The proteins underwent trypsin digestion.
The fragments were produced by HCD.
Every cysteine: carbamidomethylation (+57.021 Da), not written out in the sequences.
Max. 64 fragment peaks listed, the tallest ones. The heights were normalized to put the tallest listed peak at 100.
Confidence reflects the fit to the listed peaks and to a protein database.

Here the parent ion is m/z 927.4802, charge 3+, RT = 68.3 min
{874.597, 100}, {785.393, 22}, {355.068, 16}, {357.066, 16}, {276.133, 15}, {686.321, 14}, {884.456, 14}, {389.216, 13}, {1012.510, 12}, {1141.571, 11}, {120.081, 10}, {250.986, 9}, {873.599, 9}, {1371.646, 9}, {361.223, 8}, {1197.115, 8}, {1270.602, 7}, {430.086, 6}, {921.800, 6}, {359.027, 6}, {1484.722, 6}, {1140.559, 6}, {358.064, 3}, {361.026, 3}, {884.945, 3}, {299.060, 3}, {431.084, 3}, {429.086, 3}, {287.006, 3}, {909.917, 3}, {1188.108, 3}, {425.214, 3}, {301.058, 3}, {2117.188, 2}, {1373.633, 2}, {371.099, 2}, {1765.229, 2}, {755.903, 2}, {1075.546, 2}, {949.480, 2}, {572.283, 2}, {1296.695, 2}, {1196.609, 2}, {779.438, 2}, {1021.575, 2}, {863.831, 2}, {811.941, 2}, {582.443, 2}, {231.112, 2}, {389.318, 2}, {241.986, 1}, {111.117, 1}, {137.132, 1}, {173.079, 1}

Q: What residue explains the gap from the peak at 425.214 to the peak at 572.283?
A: The difference is 147.069, which corresponds to phenylalanine (F), residue mass 147.068.

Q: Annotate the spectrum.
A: 785.39 [y_6]; 276.13 [b_3]; 686.32 [y_5]; 884.46 [y_7]; 389.22 [b_4]; 1012.51 [y_8]; 1141.57 [y_9]; 120.08 [immonium F]; 1371.65 [y_11]; 361.22 [a_4]; 1270.60 [y_10]; 921.80 [parent-NH3+++]; 1484.72 [y_12]; 884.95 [b_16++]; 1188.11 [y_20-NH3++]; 425.21 [y_3]; 755.90 [b_14++]; 1075.55 [y_18++]; 572.28 [y_4]; 1296.70 [b_12]; 1196.61 [y_20++]

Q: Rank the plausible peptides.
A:
1. AGFIIEAEHKTVLTEEQVVNFYSR	near certain, 99%

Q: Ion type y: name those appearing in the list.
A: y3, y4, y5, y6, y7, y8, y9, y10, y11, y12, y18 and y20.